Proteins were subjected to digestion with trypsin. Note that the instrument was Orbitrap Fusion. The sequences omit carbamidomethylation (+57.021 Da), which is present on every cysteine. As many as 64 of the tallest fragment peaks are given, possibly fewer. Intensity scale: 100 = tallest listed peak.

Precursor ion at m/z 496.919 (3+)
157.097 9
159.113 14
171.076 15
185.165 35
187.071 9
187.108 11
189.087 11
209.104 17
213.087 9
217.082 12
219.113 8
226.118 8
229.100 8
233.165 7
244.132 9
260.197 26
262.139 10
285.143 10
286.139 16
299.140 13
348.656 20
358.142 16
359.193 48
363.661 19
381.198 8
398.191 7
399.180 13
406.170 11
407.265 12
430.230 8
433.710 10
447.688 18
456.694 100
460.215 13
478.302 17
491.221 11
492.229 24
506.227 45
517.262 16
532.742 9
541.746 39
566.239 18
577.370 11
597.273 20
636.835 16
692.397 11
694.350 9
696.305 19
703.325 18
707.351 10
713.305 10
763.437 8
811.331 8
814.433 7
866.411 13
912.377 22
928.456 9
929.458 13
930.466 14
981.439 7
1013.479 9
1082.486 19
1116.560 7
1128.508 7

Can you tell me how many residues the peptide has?
The peptide has 13 residues.

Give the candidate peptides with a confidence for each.
TDSRHEADVAFIK
How sure: confident

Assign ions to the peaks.
internal AD	187.071
a2	189.087
b2	217.082
internal AF	219.113
y2	260.197
internal ADV	286.139
b5^2	299.140
b6^2	363.661
internal SRH	381.198
b7^2	399.180
y3	407.265
b8-H2O^2	447.688
b8^2	456.694
b4	460.215
y4	478.302
b9^2	506.227
b10-H2O^2	532.742
b10^2	541.746
y5	577.370
b5	597.273
y11^2	636.835
y6	692.397
y12^2	694.350
y7	763.437
b8	912.377
b10	1082.486
Probably mixed in: AHPMEFAGESAPDK (3+, m/z 496.23): b2 209.104, y2 262.139, y3 359.193, y4 430.230, y5 517.262, b5 566.239, y7 703.325, b6 713.305